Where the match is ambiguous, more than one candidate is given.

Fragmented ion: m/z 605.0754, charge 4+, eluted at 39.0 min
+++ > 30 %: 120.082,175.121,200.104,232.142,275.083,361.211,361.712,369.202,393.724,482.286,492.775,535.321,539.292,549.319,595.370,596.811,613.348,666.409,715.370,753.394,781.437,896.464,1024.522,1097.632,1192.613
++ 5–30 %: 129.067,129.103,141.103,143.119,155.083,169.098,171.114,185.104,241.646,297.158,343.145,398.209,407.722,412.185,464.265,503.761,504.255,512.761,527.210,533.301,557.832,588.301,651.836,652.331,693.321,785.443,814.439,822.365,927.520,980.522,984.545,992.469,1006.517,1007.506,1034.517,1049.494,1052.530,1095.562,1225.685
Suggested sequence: GAALQHHVLGLQPAQDDALLHGR
Assignment confidence: 0.99
Runners-up: nothing close
PTMs: none; Formula: C105H169N35O31; Monoisotopic mass: 2416.2724 Da; Cleavages seen: 18 of 22; Protein match: EIF-2-alpha kinase activator GCN1 (LOC113504678, A0A7E5WRW0); Neutral mass: 2416.272 Da; Order not fixed by the main ion series: G1-A2, L4-H7
Marked peaks: 175.121 is y1; 232.142 is y2; 369.202 is y3; 185.104 is y3²⁺; 482.286 is y4; 241.646 is y4²⁺; 595.370 is y5; 666.409 is y6; 781.437 is y7; 896.464 is y8; 1024.522 is y9; 512.761 is y9²⁺; 1095.562 is y10; 1192.613 is y11; 596.811 is y11²⁺; 398.209 is y11³⁺; 129.067 is b2; 200.104 is b3; 715.370 is b7; 814.439 is b8; 407.722 is b8²⁺; 927.520 is b9; 464.265 is b9²⁺; 984.545 is b10; 492.775 is b10²⁺; 1097.632 is b11; 549.319 is b11²⁺; 1225.685 is b12; 613.348 is b12²⁺; 1006.517 is y9-H2O; 1007.506 is y9-NH3; 503.761 is y9-H2O²⁺; 504.255 is y9-NH3²⁺; 588.301 is y11-NH3²⁺; 651.836 is y12-H2O²⁺; 652.331 is y12-NH3²⁺; 980.522 is y18-NH3²⁺; 141.103 is PA-CO internal; 143.119 is LG-CO internal; 169.098 is PA internal; 171.114 is LG internal; 297.158 is QPA internal; 412.185 is PAQD internal; 527.210 is PAQDD internal

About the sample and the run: The sample material stems from Trichoplusia ni. Sample details: strain: High Five cells; material: purified recombinant human UBR4/KCMF1/CALM1 complex with copurified insect proteins; extract: HisTrap affinity and size-exclusion purification. Digested with trypsin. The peptide ions were fragmented by HCD; the mass spectrometer was Orbitrap Exploris 480.